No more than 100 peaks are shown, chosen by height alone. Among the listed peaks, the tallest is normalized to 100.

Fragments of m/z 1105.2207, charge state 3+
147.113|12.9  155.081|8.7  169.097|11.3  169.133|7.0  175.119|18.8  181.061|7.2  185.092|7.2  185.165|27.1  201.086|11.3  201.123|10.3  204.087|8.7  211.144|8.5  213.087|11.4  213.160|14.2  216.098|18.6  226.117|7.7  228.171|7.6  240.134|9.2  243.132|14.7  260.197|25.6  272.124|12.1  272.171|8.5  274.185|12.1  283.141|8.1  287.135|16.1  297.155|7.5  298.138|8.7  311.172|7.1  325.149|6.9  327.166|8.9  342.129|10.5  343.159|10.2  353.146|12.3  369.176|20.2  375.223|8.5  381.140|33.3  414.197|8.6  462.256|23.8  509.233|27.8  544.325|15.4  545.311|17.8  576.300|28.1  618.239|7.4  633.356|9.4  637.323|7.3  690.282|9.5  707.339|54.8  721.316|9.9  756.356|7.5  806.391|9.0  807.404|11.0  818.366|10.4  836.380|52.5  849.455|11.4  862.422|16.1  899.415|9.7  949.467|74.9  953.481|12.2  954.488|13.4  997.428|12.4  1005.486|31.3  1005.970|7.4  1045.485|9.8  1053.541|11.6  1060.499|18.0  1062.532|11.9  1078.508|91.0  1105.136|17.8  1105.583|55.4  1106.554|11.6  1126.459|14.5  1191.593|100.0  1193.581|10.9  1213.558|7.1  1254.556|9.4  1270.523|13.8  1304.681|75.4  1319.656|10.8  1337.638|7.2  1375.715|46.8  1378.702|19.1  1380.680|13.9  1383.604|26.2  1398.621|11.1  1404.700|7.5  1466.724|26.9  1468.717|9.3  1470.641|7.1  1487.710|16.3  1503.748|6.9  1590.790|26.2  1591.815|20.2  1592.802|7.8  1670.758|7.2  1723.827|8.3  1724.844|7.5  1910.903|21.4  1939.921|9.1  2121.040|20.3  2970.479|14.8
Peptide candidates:
1) IVKPN[Ammonia-loss]GEKPDEFESGISQALLELEMNSDLK 40%
Interpreted peaks: [(147.113, "y1"), (185.092, "int. PD-28"), (185.165, "a2"), (201.123, "int. IS"), (211.144, "b4-17^2"), (213.087, "int. PD"), (213.160, "b2"), (216.098, "int. SQ"), (228.171, "int. VK"), (243.132, "int. LE"), (260.197, "y2"), (287.135, "int. SQA"), (342.129, "int. PDE"), (375.223, "y3"), (381.140, "int. PN[Ammonia-loss]GE"), (462.256, "y4"), (509.233, "int. PN[Ammonia-loss]GEK"), (576.300, "y5"), (618.239, "int. PDEFE"), (707.339, "y6"), (818.366, "y7-18"), (836.380, "y7"), (862.422, "b16^2"), (949.467, "y8"), (1005.486, "b19^2"), (1060.499, "y9-18"), (1062.532, "y19^2"), (1078.508, "y9"), (1191.593, "y10"), (1304.681, "y11"), (1375.715, "y12"), (1466.724, "b13"), (1590.790, "y14")]

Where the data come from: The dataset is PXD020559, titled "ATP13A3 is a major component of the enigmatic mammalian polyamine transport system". The sample was prepared from Cricetulus griseus. The study asks why mutant Chinese hamster ovary cells (CHO-MG) take up less polyamine and resist the polyamine synthesis inhibitor MGBG. Label-free membrane proteomics compared four biological replicates each of wild-type CHO and CHO-MG cells, alongside genome sequencing and knockdown or complementation of ATP13A3. Conditions of this sample: strain: CHO cells; material: cells; extract: membrane fraction. Protease for the digest: trypsin. Instrument = Q Exactive HF. Multiply charged fragments may be listed at their singly charged m/z, since the data were charge-deconvoluted.